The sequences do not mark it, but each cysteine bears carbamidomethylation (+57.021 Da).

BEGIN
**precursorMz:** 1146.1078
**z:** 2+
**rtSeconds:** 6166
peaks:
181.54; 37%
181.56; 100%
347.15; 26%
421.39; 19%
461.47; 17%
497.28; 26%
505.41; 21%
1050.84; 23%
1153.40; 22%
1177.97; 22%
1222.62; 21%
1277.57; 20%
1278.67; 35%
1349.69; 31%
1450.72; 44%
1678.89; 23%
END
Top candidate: VSINTVNLTAGPQVM[Oxidation]EVTVFR
Reliability: 0.60
Also possible: -
Observed mass: 2290.201 Da
Ions assigned:
ion	m/z
b5-H2O	497.28
y11	1278.67
y12	1349.69
y13	1450.72

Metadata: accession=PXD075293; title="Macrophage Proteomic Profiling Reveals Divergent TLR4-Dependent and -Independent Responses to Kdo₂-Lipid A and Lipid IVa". Material from Mus musculus was analysed. Experimental condition: strain: immortalized bone-marrow-derived macrophages (iBMDM); material: cells; genotype: wild type; treatment: Pam3CSK4 priming then transfected Kdo2-lipid A (double stimulation); time: 6 h priming then 24 h transfection. Protease for the digest: trypsin. MS instrument: LTQ Orbitrap Elite | fragmentation: HCD.